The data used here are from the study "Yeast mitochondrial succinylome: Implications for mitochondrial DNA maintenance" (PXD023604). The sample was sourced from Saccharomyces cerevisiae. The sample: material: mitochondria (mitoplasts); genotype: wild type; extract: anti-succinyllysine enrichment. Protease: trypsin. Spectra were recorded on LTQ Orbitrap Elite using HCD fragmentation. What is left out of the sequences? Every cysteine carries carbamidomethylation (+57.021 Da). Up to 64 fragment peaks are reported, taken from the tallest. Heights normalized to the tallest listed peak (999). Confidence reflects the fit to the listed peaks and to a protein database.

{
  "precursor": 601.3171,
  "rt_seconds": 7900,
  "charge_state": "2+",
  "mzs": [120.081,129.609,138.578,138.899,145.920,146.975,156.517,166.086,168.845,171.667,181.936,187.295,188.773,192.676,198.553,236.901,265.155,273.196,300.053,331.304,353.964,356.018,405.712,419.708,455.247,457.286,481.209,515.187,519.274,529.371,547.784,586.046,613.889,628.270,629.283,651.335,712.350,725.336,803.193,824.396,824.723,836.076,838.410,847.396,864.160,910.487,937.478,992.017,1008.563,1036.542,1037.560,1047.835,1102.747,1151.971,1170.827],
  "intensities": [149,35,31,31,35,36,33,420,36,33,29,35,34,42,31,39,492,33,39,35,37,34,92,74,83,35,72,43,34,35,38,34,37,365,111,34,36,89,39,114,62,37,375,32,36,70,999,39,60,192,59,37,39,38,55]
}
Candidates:
1. LDDHFPLVVF (99%)
Calculated monoisotopic mass: 1200.6179 Da
Precursor mass error: +1.4 ppm
Share of listed intensity explained: 61%
From protein: Fumarate hydratase, mitochondrial (FUM1, P08417)
Residues: 111-120
Organism: Saccharomyces cerevisiae
Observed mass: 1200.620 Da
Residues whose order the peaks leave open: L1-H4, P6-L7
Marked peaks:
120.081  immonium F
166.086  y1
265.155  y2
419.708  b7(2+)
481.209  b4
515.187  internal DDHF
628.270  b5
838.410  b7
937.478  b8
1036.542  b9